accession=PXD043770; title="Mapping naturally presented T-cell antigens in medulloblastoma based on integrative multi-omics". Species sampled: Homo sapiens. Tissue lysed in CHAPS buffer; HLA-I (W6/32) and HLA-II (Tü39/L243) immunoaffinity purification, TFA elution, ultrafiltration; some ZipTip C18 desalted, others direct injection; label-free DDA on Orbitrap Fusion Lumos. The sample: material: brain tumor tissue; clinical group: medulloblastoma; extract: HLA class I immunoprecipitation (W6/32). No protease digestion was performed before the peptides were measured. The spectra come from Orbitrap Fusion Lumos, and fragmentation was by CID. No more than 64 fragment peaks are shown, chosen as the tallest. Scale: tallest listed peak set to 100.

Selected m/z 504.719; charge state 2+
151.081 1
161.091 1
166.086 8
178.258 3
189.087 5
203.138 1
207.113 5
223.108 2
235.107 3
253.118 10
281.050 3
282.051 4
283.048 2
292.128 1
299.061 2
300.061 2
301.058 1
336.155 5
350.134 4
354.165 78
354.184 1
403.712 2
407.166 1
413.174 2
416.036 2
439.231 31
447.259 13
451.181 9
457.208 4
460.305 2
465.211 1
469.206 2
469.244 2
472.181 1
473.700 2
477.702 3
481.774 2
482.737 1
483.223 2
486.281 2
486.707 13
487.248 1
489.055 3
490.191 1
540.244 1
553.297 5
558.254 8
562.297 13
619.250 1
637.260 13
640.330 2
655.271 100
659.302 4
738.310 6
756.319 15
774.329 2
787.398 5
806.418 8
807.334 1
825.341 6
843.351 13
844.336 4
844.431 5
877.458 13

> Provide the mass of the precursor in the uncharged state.
Applying (m/z − 1.00728) × 2 yields 1007.423 Da.

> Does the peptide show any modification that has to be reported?
The answer is no.

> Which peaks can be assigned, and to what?
161.091 [internal-TS-CO] | 166.086 [y1] | 189.087 [internal-TS] | 207.113 [a2] | 235.107 [b2] | 253.118 [y2] | 336.155 [y3-H2O] | 350.134 [b3] | 354.165 [y3] | 451.181 [b4] | 483.223 [y4-H2O] | 490.191 [b5-H2O] | 540.244 [y5-H2O] | 558.254 [y5] | 637.260 [b6-H2O] | 655.271 [b6] | 659.302 [y6] | 738.310 [b7-H2O] | 756.319 [b7] | 774.329 [y7] | 825.341 [b8-H2O] | 843.351 [b8]

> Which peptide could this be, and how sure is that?
  SFDTGFTSF (secure)